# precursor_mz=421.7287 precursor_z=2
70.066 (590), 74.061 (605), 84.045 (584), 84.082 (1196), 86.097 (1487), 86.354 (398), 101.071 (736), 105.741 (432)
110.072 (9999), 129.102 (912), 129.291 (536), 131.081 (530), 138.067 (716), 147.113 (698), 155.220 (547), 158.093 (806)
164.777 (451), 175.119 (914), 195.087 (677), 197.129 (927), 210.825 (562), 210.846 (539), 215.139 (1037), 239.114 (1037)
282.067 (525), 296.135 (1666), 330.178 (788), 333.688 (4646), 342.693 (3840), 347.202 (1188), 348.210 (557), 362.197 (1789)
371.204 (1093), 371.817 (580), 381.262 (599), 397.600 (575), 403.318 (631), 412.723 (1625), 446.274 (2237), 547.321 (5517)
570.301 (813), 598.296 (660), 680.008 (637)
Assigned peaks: 74.061 -> a1 | 110.072 -> immonium H | 131.081 -> a2 | 158.093 -> y1-NH3 | 175.119 -> y1 | 195.087 -> internal GH | 239.114 -> internal HT | 296.135 -> b3 | 330.178 -> y3-NH3 | 333.688 -> y6-H2O(2+) | 342.693 -> y6(2+) | 347.202 -> y3 | 362.197 -> y7-H2O(2+) | 371.204 -> y7(2+) | 412.723 -> precursor-H2O(2+) | 446.274 -> y4 | 547.321 -> y5
Match: TGHTVATR - 99%
Calculated mass: 841.4406 Da
Precursor error: +2.6 ppm
Intensity explained: 68%
Backbone bonds with an ion: 6 of 7
Order not fixed by the main ion series: A6-T7

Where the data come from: Peptides were generated by digestion with trypsin. Peptides were fragmented with HCD.